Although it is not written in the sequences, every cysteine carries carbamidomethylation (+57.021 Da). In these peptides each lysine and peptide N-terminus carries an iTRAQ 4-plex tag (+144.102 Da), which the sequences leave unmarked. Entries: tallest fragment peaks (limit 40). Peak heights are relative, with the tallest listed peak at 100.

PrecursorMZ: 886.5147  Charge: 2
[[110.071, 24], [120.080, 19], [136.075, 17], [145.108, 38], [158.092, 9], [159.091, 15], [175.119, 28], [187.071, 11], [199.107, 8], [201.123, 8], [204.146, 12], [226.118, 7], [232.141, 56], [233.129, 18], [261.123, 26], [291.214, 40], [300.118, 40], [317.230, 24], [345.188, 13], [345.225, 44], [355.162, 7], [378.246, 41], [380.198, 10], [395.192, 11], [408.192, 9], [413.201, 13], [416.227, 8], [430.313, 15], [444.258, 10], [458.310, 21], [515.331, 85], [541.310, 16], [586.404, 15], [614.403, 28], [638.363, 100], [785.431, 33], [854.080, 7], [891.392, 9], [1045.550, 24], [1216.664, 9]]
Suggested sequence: SIIGVIPYFPYSK (0.99)
Mods: only the fixed ones
Monoisotopic mass: 1771.0164 Da
Mass error: -0.9 ppm
Share of listed intensity explained: 73%
Backbone bonds with an ion: 11 of 12
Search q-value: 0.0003
From protein: Phosphoribosyl pyrophosphate synthase-associated protein 2 (Prpsap2, Q8R574)
Protein positions: 103-115
Protein's organism: Mus musculus
Observed mass: 1771.015 Da
Order taken from the database: P7-Y8
Peak identities: 638.363: y4, 515.331: b4, 232.141: b1, 345.225: b2, 378.246: y2, 291.214: y1, 145.108: tag ion, 785.431: y5, 614.403: b5, 261.123: internal-PY, 317.230: a2, 1045.550: y7, 458.310: b3, 120.080: immonium F, 233.129: internal-PY-CO, 136.075: immonium Y, 541.310: y3, 586.404: a5, 430.313: a3, 204.146: a1, 408.192: internal-PYF

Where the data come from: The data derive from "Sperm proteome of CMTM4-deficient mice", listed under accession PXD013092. The sample is from Mus musculus. Experimental condition: material: sperm; itraq mix: Cmtm4 knockout and wild type. Digestion protease: trypsin. The spectra were recorded on Q Exactive.